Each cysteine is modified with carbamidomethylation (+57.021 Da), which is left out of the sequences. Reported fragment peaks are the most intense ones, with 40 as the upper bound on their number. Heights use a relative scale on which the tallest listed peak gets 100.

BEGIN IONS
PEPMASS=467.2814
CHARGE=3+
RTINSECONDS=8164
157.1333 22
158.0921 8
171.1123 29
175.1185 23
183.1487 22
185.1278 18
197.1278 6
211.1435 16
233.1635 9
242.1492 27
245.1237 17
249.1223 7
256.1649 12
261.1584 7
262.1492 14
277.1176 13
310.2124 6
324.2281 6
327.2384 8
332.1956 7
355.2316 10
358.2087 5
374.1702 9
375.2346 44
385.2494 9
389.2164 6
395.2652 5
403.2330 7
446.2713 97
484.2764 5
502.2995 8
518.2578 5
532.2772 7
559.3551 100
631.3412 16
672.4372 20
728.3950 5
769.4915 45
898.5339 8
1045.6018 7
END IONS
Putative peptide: VAALFEPLLALSR
Match probability: 0.99
Modifications: none
Theoretical neutral mass: 1398.8235 Da
Precursor error: -0.8 ppm
Matched intensity: 95%
Source protein: Helicase, putative (SPO1417, Q5LTJ7)
Location: 607-619
Taxon: Ruegeria pomeroyi
Ion assignments:
y5+ 559.36
y4+ 446.27
y7+ 769.49
y3+ 375.23
b2+ 171.11
b3+ 242.15
y1+ 175.12
int. AL-CO 157.13
int. PL-CO 183.15
y6+ 672.44
int. AL 185.13
y2-NH3+ 245.12
b6+ 631.34
int. PL 211.14
y2+ 262.15
int. FE 277.12
int. AAL 256.16
b4+ 355.23
int. FEP 374.17
int. LF-CO 233.16
y7++ 385.25
y1-NH3+ 158.09
b5+ 502.30
a4+ 327.24
y8+ 898.53
int. AALF 403.23
int. LF 261.16
int. FE-CO 249.12
int. ALF 332.20
y9+ 1045.60
int. PLL 324.23
int. PLLA 395.27
y3-NH3+ 358.21
b7+ 728.40

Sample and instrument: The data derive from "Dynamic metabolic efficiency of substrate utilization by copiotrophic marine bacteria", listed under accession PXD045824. Species listed for the study: Alteromonas macleodii and Ruegeria pomeroyi DSS-3. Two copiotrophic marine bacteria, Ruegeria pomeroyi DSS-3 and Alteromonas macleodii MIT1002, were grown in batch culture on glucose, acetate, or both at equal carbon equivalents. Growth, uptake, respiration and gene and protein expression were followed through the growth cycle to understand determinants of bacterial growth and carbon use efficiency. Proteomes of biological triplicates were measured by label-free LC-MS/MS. Experimental condition: strain: DSS-3; material: cells; medium: acetate. Cleaved with trypsin. Recorded on Orbitrap Fusion.